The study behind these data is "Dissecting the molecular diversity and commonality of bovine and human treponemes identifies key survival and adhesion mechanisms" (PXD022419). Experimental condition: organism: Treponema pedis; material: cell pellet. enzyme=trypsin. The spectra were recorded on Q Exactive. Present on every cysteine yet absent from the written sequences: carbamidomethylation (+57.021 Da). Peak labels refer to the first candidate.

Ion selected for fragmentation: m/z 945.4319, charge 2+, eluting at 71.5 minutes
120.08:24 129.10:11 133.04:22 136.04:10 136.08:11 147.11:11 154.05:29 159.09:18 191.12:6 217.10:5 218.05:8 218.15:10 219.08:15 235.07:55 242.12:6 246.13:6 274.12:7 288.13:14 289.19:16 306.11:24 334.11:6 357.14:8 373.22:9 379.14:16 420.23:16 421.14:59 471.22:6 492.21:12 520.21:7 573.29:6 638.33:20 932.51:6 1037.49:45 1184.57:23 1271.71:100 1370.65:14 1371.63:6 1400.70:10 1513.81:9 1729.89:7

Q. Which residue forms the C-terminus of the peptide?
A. Lysine, written K.

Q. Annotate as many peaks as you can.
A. 147.11 y1, 218.15 y2, 289.19 y3, 420.23 y4, 638.33 y6, 1184.57 y12, 1370.65 y13, 235.07 b2, 306.11 b3, 421.14 b4, 520.21 b5, 129.10 y1-H2O, 242.12 b3-CH4SO, 357.14 b4-CH4SO, 492.21 a5, 219.08 internal-M[+15.9949]A, 274.12 internal-MAA, 334.11 internal-M[+15.9949]AD, 120.08 imm(F), 159.09 imm(W)

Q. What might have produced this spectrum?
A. SM[+15.9949]ADVWFGGGLDAFMAAK
Certainty: confident, 99%

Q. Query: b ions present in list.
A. b2, b3, b4 and b5.

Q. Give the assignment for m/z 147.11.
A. At m/z 147.11 the ion is y1, which denotes the last residue (K), charge 1+.